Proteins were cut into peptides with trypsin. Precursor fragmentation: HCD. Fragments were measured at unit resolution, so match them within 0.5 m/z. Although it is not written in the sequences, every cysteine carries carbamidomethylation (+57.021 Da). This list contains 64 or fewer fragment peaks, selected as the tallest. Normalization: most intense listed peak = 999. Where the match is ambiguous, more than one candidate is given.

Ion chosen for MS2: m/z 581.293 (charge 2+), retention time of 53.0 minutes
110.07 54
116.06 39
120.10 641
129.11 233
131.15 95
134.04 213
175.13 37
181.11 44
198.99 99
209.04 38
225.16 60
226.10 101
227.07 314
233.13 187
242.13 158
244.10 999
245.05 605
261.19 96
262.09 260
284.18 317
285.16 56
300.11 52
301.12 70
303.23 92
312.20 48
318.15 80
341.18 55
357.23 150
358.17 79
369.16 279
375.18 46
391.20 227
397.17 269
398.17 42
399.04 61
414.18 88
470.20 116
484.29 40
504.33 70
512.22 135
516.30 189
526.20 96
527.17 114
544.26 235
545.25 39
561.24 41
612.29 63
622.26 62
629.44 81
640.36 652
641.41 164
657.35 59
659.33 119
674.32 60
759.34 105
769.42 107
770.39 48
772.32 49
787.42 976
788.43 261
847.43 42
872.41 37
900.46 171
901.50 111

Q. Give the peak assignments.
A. {"y(1)+": 134.04, "y(2)+": 262.09, "y(3)+": 375.18, "b(2)+": 244.10, "b(3)+": 341.18, "b(4)+": 470.20, "b(5)+": 527.17, "b(6)+": 640.36, "b(7)+": 787.42, "b(8)+": 900.46, "y(1)-H2O+": 116.06, "y(3)-H2O+": 357.23, "y(4)-H2O+": 504.33, "y(6)-H2O+": 674.32, "b(2)-H2O+": 226.10, "b(2)-NH3+": 227.07, "b(6)-H2O+": 622.26, "b(7)-H2O+": 769.42, "a(6)+": 612.29, "a(7)+": 759.34, "immonium F": 120.10, "b(6)+ 13C": 641.41, "b(7)+ 13C": 788.43, "b(8)+ 13C": 901.50}

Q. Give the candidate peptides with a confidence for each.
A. KDPEGLFLQD, very strong

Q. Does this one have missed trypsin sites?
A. The enzyme failed to cut after K1, giving a count of 1.

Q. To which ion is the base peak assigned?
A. Peak m/z 244.10 -> b(2)+: the first 2 residues (KD), charge 1+.